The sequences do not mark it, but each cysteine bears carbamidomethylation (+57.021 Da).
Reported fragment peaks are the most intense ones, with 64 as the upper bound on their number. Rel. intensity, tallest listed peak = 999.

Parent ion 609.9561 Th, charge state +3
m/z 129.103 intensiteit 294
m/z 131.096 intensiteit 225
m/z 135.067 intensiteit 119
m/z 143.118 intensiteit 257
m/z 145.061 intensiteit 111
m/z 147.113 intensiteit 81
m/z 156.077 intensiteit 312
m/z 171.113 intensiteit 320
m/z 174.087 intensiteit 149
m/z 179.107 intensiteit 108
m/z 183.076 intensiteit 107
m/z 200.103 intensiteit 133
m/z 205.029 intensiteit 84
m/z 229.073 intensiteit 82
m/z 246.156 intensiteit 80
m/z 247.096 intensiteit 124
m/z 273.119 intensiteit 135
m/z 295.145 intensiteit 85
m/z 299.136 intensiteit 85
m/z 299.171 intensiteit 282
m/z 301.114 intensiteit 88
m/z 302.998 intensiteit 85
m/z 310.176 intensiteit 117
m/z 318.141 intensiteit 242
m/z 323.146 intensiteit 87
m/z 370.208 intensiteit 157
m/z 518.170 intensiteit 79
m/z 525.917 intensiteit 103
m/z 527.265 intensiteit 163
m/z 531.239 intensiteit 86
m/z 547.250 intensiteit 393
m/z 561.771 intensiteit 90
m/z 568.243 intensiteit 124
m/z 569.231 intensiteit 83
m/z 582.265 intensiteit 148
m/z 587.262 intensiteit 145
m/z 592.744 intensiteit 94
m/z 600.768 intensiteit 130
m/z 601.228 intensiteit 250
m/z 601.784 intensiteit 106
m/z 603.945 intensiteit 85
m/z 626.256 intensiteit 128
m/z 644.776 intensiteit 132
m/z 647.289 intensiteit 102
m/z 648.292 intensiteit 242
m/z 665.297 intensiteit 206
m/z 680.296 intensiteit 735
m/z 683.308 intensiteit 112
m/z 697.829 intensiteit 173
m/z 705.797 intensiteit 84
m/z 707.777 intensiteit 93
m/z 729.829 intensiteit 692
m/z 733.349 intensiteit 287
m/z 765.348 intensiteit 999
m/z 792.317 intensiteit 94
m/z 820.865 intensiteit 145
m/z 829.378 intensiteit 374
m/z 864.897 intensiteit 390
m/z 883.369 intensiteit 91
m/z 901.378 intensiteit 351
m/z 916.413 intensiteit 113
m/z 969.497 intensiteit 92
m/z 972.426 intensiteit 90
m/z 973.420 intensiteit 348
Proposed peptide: VAQAVADM[Oxidation]NNRDHQSR
Chance of being right: 0.99
Calculated monoisotopic mass: 1826.8442 Da
Precursor mass error: +1.2 ppm
Share of listed intensity explained: 47%
Bonds covered: 9 of 15
Identified fragments: a2 at 143.12 | b2 at 171.11 | int AQ at 200.10 | b3 at 299.17 | b4 at 370.21 | y4 at 527.27 | y9^2 at 587.26 | y10^2 at 644.78 | y11-CH4SO^2 at 648.29 | y11^2 at 680.30 | y12-CH4SO^2 at 697.83 | y12^2 at 729.83 | y13-CH4SO^2 at 733.35 | y13^2 at 765.35 | y14-NH3^2 at 820.87 | y14^2 at 829.38 | y15^2 at 864.90 | b9 at 916.41

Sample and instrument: The biological source of the sample is Arabidopsis thaliana. Arabidopsis transgenic plants expressing TurboID alone or fused to MKK1 or MKK2 were grown with biotin and estradiol, given a short wind treatment, and analysed by proximity-labeling biotinylproteomics with 15N/14N metabolic labeling. The aim was to find proteins near MKK1 and MKK2 in wind force signaling. Experimental condition: material: aerial parts; treatment: wind 4 m/s for 5 min; genotype: MKK1-TurboID transgenic. MS instrument: Orbitrap Fusion Lumos.